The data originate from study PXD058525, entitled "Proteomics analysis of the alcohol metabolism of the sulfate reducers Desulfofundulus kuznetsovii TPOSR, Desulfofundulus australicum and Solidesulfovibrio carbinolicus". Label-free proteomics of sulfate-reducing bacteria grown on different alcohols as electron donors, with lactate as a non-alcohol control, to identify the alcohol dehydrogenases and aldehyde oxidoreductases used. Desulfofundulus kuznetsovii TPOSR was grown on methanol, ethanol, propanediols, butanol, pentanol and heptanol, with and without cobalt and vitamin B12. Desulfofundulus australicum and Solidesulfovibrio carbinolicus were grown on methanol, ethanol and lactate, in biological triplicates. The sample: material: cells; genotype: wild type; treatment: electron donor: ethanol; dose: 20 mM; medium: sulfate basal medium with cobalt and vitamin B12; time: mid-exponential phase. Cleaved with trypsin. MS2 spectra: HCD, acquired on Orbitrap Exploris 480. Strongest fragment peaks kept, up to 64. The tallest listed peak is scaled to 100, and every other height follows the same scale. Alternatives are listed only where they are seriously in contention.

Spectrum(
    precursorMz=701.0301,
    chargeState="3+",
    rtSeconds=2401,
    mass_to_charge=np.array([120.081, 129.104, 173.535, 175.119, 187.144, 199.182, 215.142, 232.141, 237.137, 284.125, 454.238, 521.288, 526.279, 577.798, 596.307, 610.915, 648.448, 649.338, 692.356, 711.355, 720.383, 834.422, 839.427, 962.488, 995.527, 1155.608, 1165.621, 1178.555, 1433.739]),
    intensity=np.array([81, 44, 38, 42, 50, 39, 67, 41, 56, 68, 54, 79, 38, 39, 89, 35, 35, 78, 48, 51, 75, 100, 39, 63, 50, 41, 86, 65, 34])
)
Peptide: LTPADVAAAISEQNAQFAAGR - high, 99%
Modified residues: none
Chemical formula: C90H145N27O31
Monoisotopic mass: 2100.0600 Da
Share of listed intensity explained: 52%
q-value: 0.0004
Measured neutral mass: 2100.068 Da
Stretches of unproven order: L1-T2, P3-A7, A8-I10, S11-E12, F17-A19
Assigned peaks:
* 834.422 = y(8)
* 120.081 = immonium F
* 521.288 = y(5)
* 649.338 = y(6)
* 720.383 = y(7)
* 284.125 = int(PAD)
* 215.142 = b(2)
* 1178.555 = y(11)
* 962.488 = y(9)
* 187.144 = a(2)
* 175.119 = y(1)
* 232.141 = y(2)
* 1433.739 = y(14)